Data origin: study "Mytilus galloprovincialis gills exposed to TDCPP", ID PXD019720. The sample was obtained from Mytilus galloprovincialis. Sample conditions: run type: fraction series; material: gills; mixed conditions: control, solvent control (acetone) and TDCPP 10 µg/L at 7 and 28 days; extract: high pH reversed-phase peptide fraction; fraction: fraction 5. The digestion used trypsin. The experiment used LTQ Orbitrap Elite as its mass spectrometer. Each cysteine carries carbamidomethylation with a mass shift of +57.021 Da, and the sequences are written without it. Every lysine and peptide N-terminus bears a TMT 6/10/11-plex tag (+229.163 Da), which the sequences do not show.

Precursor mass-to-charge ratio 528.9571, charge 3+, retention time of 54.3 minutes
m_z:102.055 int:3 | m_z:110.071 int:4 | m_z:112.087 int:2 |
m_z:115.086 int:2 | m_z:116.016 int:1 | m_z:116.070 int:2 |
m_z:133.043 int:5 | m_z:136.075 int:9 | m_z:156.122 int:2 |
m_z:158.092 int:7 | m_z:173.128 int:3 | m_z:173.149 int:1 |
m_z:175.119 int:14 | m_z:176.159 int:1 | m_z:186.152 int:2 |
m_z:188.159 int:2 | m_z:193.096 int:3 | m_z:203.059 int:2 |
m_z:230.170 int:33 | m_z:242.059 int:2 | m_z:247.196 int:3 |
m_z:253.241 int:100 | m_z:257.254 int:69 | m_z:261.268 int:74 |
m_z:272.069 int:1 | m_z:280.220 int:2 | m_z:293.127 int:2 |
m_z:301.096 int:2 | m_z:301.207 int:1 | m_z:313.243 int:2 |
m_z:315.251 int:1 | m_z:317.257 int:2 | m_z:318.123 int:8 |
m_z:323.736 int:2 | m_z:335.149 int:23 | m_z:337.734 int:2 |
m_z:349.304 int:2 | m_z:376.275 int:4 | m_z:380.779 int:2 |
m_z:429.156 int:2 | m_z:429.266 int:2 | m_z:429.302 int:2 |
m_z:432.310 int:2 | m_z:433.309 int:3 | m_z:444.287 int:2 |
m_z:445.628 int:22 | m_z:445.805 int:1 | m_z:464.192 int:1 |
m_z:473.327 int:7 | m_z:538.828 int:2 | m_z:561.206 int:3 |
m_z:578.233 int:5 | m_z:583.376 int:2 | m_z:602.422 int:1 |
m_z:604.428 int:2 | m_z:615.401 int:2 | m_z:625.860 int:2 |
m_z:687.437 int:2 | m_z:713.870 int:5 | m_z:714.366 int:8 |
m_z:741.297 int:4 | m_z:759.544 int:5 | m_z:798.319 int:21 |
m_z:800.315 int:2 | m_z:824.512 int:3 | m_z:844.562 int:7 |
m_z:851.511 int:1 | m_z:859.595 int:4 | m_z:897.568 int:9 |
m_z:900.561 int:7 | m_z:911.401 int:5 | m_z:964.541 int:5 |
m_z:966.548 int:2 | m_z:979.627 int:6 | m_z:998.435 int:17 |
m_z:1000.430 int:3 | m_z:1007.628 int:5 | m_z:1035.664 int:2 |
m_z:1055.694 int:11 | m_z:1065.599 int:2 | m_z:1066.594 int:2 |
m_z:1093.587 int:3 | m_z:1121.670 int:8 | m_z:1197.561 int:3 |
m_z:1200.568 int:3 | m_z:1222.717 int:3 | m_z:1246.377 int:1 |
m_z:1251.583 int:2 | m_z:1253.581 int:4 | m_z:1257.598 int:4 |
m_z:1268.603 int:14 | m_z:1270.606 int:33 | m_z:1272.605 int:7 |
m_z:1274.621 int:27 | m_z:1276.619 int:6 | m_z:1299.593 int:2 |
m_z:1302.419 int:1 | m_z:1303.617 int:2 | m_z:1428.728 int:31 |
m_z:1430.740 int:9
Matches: {"KSIGYNECR": 0.99}
Modified residues: only the fixed ones; Chemical formula: C62[13C]8H115N17[15N]2O20S; Backbone bonds with an ion: 8 of 8; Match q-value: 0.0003; Residues whose order the peaks leave open: none
Marked peaks:
immonium E 102.055
immonium R-17 112.087
immonium C(cam) 133.043
immonium Y 136.075
y1-17 158.092
y1 175.119
tag ion 230.170
y2-17 318.123
y2 335.149
b2(2+) 337.734
y3 464.192
y4-17 561.206
y4 578.233
b7(2+) 625.860
y5 741.297
a3 759.544
y6 798.319
b4 844.562
y7 911.401
a5 979.627
y8 998.435
b5 1007.628
b6 1121.670